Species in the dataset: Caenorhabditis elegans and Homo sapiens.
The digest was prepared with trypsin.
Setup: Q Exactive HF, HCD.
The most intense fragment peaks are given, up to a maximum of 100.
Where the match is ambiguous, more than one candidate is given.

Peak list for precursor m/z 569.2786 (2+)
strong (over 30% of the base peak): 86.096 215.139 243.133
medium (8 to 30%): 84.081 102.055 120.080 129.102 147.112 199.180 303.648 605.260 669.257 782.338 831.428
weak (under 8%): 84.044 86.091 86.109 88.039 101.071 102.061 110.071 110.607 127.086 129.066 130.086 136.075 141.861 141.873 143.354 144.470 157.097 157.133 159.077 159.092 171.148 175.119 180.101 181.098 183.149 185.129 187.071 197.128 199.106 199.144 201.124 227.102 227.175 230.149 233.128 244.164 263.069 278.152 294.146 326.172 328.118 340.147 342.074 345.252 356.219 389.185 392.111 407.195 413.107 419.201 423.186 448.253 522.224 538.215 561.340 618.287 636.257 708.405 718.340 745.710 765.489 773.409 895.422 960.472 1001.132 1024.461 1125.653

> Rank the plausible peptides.
LELIM(+15.99)DEMK
Confidence: probable, 95%

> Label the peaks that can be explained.
mz,ion
147.112,y1+
278.152,y2+
407.195,y3+
522.224,y4+
669.257,y5+
782.338,y6+
895.422,y7+
1024.461,y8+
243.133,b2+
356.219,b3+
129.102,y1-H2O+
130.086,y1-NH3+
389.185,y3-H2O+
605.260,y5-CH4SO+
718.340,y6-CH4SO+
831.428,y7-CH4SO+
960.472,y8-CH4SO+
215.139,a2+
199.180,internal LI-CO
227.175,internal LI
263.069,internal M(+15.99)D
392.111,internal M(+15.99)DE
84.044,Imm-E-H2O
84.081,Imm-K-NH3
86.096,Imm-L/I
88.039,Imm-D
102.055,Imm-E

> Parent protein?
Pumilio homolog 3 (PUM3, Q15397, Homo sapiens), residues 302 to 310.

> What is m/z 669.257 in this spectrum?
The ion observed at m/z 669.257 is y5+. It represents the last 5 residues (MDEMK), charge 1+.

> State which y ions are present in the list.
y1, y2, y3, y4, y5, y6, y7 and y8.